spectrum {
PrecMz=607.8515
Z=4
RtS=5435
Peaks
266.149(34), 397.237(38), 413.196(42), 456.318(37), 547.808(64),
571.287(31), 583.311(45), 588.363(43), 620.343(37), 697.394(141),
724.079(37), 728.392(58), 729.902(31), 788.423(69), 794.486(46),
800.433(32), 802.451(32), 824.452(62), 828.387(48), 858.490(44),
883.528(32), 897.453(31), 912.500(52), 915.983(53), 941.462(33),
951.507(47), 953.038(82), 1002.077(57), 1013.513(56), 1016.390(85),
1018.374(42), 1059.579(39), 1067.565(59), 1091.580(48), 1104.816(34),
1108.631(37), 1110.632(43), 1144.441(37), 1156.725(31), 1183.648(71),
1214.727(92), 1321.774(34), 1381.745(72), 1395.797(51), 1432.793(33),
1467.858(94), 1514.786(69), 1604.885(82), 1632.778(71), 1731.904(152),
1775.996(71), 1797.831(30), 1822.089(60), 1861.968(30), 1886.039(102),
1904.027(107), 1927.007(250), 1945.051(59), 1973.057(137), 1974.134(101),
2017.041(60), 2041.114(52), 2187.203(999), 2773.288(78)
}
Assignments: 2187.203 -> y21; 697.394 -> y20 3+; 1973.057 -> b19; 1904.027 -> y18; 1886.039 -> y18-H2O; 1467.858 -> y14; 1604.885 -> y15; 1067.565 -> y10-H2O; 1002.077 -> y19 2+; 456.318 -> y4; 883.528 -> y8
Proposed peptide: KLPSVEGLHAIVVSDRDGVPVIK, good
Modifications: none
Formula: C109H186N30O32
Share of listed intensity explained: 38%
Backbone bonds with an ion: 8 of 22
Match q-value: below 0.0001
Organism: Homo sapiens
Measured neutral mass: 2427.377 Da
Residues the ladder does not order: K1-L2, E6-L8, A10-D15, R16-V19, P20-K23

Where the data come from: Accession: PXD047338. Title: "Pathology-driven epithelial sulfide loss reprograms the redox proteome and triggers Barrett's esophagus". Organism of origin: Homo sapiens. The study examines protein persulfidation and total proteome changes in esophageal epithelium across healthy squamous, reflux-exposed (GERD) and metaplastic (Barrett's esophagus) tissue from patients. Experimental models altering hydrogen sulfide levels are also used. Sample details: material: esophageal biopsy. The peptides come from proteins digested with trypsin. Instrument: timsTOF Pro 2.